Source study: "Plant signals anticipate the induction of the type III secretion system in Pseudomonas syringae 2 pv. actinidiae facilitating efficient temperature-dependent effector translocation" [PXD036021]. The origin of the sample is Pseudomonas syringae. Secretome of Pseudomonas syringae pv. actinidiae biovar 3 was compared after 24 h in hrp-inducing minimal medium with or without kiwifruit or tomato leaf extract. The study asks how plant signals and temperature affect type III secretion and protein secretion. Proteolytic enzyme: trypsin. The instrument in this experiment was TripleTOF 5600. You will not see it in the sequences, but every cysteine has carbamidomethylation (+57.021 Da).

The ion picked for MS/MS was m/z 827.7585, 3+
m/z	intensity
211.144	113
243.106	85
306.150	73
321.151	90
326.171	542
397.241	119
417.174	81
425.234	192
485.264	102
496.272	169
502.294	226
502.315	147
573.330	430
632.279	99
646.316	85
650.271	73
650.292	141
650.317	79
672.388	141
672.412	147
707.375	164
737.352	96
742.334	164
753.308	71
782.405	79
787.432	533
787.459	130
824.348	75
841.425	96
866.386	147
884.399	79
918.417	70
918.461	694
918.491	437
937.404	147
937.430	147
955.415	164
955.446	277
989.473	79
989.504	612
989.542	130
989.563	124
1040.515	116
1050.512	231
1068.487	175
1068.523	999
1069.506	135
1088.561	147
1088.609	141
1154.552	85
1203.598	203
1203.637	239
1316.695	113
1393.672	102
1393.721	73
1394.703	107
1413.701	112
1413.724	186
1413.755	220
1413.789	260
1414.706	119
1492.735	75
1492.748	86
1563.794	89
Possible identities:
1) SGGFMGLSFAIPIDVAMDVANQLK [0.70]
2) SGGFMGLSFAIPIDVAMDVANQIK [0.30]
Leucine and isoleucine cannot be told apart here.
Observed mass: 2480.254 Da
Marked peaks for the first candidate: int(IP) (211.14), int(PID) (326.17), y4-NH3 (485.26), y4 (502.29), y5 (573.33), b7-H2O (632.28), b7 (650.29), y6 (672.41), y13++ (707.38), y7 (787.43), b9-H2O (866.39), b9 (884.40), y8 (918.46), b10-H2O (937.43), b10 (955.45), y9 (989.50), b11-H2O (1050.51), b11 (1068.52), y10 (1088.56), y11 (1203.60), y12 (1316.70), b14 (1393.67), y13 (1413.76), b15 (1492.75), b16 (1563.79)